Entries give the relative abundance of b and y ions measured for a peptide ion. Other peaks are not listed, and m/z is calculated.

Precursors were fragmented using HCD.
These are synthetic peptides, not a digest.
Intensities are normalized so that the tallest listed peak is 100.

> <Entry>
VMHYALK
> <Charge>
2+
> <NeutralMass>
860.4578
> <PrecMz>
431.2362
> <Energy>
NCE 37
mz	Int.	assignment
147.11	100	y1
260.20	51	y2
316.18	54	y5(2+)
331.23	49	y3
368.18	74	b3
381.70	6	y6(2+)
494.30	73	y4
531.24	7	b4
602.28	12	b5
631.36	50	y5
762.40	16	y6

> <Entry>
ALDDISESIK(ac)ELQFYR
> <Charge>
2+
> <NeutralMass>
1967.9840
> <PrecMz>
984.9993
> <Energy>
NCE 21
mz	Int.	assignment
175.12	28	y1
185.13	3	b2
300.16	5	b3
338.18	50	y2
415.18	42	b4
485.25	94	y3
528.27	34	b5
613.31	74	y4
615.30	19	b6
726.39	46	y5
744.34	16	b7
777.91	5	y12(2+)
831.37	20	b8
855.44	80	y6
944.46	19	b9
1025.54	94	y7
1114.56	27	b10
1138.63	33	y8
1225.66	73	y9
1243.61	31	b11
1354.70	32	y10
1356.69	41	b12
1441.73	100	y11
1484.75	30	b13
1554.82	6	y12
1631.82	20	b14
1794.88	5	b15

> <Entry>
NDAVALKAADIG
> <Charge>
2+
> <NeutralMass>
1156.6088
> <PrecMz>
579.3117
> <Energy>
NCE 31
mz	Int.	assignment
189.12	26	y2
230.08	54	b2
301.11	77	b3
304.15	4	y3
400.18	27	b4
429.26	2	y9(2+)
446.22	4	y5
471.22	12	b5
485.25	7	b10(2+)
574.32	33	y6
584.30	10	b6
687.40	39	y7
712.40	3	b7
758.44	81	y8
854.47	11	b9
857.51	38	y9
928.55	4	y10
969.50	100	b10

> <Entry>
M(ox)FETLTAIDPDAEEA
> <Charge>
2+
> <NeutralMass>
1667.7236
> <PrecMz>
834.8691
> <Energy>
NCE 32
mz	Int.	assignment
219.10	35	y2
295.11	83	b2
424.15	88	b3
525.20	38	b4
631.26	100	y6
638.29	31	b5
739.33	33	b6
746.28	29	y7
810.37	71	b7
923.45	29	b8
1038.48	52	b9

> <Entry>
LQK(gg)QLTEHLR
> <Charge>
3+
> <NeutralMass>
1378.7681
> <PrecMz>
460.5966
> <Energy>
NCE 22
mz	Int.	assignment
175.12	4	y1
213.13	4	y3(2+)
242.15	19	b2
277.66	3	y4(2+)
288.20	4	y2
306.68	3	b4(2+)
328.18	7	y5(2+)
363.22	3	b5(2+)
384.72	6	y6(2+)
413.74	4	b6(2+)
425.26	13	y3
448.75	7	y7(2+)
484.29	7	b3
546.79	2	b8(2+)
554.30	19	y4
569.82	100	y8(2+)
612.35	6	b4
633.85	33	y9(2+)
655.35	21	y5
725.43	3	b5
768.44	7	y6
896.49	1	y7